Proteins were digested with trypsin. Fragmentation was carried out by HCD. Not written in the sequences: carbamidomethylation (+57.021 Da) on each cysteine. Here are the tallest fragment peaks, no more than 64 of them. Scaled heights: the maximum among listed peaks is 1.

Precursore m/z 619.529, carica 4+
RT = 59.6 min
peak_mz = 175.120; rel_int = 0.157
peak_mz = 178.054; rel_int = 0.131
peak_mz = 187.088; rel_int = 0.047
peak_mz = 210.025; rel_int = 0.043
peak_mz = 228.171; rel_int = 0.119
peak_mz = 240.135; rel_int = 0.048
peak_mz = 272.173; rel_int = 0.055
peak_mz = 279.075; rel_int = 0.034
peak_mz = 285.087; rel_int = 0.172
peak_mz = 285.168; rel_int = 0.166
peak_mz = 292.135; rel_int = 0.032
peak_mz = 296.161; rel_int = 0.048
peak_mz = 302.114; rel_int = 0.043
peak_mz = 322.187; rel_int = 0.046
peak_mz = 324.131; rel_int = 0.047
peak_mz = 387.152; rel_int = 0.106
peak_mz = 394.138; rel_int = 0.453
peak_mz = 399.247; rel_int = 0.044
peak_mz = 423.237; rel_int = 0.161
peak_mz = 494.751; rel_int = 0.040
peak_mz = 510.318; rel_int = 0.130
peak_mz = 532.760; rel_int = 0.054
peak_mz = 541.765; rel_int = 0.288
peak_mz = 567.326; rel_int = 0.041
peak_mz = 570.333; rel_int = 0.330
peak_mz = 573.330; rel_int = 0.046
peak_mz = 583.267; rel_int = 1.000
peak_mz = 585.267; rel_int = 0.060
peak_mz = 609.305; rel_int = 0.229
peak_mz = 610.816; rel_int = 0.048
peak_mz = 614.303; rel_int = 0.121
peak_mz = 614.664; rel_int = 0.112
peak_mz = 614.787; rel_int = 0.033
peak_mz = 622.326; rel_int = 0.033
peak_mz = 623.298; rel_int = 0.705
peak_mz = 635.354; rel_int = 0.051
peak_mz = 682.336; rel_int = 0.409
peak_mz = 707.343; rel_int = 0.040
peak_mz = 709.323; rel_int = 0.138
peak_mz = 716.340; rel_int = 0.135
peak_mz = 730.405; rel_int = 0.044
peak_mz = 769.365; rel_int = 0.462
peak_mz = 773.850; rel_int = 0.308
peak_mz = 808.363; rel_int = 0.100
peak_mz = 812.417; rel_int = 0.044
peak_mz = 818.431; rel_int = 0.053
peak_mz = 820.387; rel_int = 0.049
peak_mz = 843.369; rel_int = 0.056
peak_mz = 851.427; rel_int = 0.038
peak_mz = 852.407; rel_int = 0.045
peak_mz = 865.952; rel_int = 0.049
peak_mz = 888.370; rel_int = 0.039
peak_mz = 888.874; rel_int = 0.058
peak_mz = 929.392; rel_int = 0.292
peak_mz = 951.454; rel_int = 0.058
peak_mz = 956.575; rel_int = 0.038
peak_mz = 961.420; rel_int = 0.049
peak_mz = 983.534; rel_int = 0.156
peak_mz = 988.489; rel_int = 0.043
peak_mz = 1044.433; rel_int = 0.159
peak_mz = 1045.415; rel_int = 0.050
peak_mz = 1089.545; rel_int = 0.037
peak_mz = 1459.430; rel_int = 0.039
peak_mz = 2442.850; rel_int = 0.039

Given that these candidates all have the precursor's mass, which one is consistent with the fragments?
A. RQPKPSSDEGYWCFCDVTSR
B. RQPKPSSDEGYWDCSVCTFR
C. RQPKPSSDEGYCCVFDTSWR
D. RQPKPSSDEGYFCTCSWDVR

B fits best. Looking at matched b and y ions, we get 7 for A, 15 for B, 5 for C and 5 for D.

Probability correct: 99%
Peak assignments:
175.120	y1+
285.168	b2+
292.135	y4++
302.114	int WD
322.187	y2+
387.152	int PSSD
423.237	y3+
510.318	b4+
532.760	b10-H2O++
541.765	b10++
583.267	y4+
614.303	b11-H2O++
614.787	b11-NH3++
623.298	b11++
682.336	y5+
707.343	b12-H2O++
716.340	b12++
769.365	y6+
773.850	b13++
888.370	b15-H2O++
888.874	b15-NH3++
929.392	y7+
1044.433	y8+